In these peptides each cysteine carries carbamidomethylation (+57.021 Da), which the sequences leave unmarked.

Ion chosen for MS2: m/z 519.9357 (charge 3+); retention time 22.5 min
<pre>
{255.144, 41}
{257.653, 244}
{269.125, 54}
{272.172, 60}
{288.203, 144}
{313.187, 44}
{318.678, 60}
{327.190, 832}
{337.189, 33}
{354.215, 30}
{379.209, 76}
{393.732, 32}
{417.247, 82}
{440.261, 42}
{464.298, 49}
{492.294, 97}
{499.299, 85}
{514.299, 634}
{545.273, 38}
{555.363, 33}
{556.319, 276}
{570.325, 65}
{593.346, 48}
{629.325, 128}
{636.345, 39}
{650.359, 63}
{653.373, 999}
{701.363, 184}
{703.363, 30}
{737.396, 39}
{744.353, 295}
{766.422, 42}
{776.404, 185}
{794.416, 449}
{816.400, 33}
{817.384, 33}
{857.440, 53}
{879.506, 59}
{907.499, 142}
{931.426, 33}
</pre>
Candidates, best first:
1) LNKVDMLDDPELR | 99%
Modified residues: none | Chemical formula: C66H112N18O23S | Bond coverage: 7 of 12 | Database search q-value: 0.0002 | Observed mass: 1556.785 Da | Specificity: one end was not made by the enzyme
Matched peaks:
257.65 → y4++
288.20 → y2
417.25 → y3
514.30 → y4
570.33 → b5
629.33 → y5
701.36 → b6
744.35 → y6
857.44 → y7

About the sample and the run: Sample: Myxococcus xanthus DK 1622. The digestion used trypsin. Measured on Orbitrap Exploris 480 (HCD).